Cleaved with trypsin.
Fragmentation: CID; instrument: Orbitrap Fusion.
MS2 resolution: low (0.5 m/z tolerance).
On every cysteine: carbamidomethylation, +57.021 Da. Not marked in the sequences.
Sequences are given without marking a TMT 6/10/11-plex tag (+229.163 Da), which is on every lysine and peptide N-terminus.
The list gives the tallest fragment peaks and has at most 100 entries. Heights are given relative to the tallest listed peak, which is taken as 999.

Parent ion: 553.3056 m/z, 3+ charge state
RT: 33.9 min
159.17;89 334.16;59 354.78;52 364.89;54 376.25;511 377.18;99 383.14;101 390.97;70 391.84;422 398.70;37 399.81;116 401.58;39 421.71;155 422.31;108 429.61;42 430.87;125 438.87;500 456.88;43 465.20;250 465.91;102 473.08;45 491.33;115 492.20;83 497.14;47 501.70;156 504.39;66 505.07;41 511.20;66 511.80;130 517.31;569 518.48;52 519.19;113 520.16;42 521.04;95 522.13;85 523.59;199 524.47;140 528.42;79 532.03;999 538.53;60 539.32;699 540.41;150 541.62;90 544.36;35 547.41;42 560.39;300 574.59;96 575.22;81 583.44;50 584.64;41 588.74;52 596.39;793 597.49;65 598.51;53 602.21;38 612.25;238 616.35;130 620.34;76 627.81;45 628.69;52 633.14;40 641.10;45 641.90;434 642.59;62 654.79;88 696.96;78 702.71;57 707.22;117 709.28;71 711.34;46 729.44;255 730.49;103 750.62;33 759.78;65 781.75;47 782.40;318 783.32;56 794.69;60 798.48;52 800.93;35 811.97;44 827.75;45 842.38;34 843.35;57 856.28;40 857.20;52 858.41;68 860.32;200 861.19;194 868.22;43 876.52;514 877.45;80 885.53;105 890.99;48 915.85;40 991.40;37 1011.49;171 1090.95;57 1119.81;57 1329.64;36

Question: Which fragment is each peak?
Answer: 376.25 = y1+; 539.32 = y2+; 596.39 = y3+; 782.40 = y4+; 391.84 = y4++; 465.20 = y5++; 616.35 = b4+; 729.44 = b5+; 876.52 = b6+; 438.87 = b6++; 532.03 = b7++; 560.39 = b8++; 641.90 = b9++; 858.41 = b6-H2O+; 159.17 = immonium W; 377.18 = y1+ isotope; 540.41 = y2+ isotope; 597.49 = y3+ isotope; 730.49 = b5+ isotope; 783.32 = y4+ isotope; 877.45 = b6+ isotope

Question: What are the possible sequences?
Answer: {"TVGEIM[Oxidation]WGYK": 0.99}

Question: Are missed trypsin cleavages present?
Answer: No missed cleavages.